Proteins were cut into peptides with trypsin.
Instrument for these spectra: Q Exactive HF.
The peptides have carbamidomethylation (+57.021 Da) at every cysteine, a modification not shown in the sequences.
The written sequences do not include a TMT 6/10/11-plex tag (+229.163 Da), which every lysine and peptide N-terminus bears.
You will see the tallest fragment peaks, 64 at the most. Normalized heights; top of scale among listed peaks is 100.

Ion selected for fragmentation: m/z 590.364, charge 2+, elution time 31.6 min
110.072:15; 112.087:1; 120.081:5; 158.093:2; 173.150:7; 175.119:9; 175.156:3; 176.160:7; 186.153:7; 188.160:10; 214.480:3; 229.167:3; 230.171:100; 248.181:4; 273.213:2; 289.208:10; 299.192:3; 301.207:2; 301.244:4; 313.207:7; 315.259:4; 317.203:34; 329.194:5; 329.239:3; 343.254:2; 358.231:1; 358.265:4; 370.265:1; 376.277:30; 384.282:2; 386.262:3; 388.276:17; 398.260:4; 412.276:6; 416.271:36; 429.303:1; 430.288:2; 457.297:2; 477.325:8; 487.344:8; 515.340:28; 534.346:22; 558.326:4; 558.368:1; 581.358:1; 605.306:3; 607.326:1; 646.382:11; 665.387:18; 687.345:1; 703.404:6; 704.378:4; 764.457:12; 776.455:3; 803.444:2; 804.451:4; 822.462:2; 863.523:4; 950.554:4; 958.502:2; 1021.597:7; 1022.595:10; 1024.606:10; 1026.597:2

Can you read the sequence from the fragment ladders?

For the precursor at m/z 590.364 in charge state 2+, the neutral mass is 1178.713 Da.

Stepping through the y ions from the C-terminus, beginning from water plus a proton (19.018):
y1 376.277: +357.259 = K(+229.16)
y2 477.325: +101.048 = T
y3 534.346: +57.021 = G
y4 665.387: +131.041 = M
y5 764.457: +99.070 = V
y6 863.523: +99.066 = V
The gap from the last y ion to the whole peptide (MH+) is 316.20, which corresponds to S with the terminal +229.16

Reading the b ions from the N-terminus, with a proton (1.007) as the start:
b1 317.203: +316.196 = S with the terminal +229.16
b2 416.271: +99.068 = V
b3 515.340: +99.069 = V
b4 646.382: +131.042 = M
b5 703.404: +57.022 = G
b6 804.451: +101.047 = T
Difference between MH+ less water and the last b ion: 357.26 = K(+229.16)

The peptide that matches is SVVMGTK, with a calculated mass of 1178.710 Da.

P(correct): 99%
Marked peaks:
230.171 tag ion
416.271 b2+
317.203 b1+
376.277 y1+
515.340 b3+
534.346 y3+
665.387 y4+
388.276 a2+
764.457 y5+
646.382 b4+
289.208 a1+
487.344 a3+
477.325 y2+
703.404 b5+
398.260 b2-H2O+
358.265 y1-H2O+
863.523 y6+
804.451 b6+
776.455 a6+
581.358 p-H2O++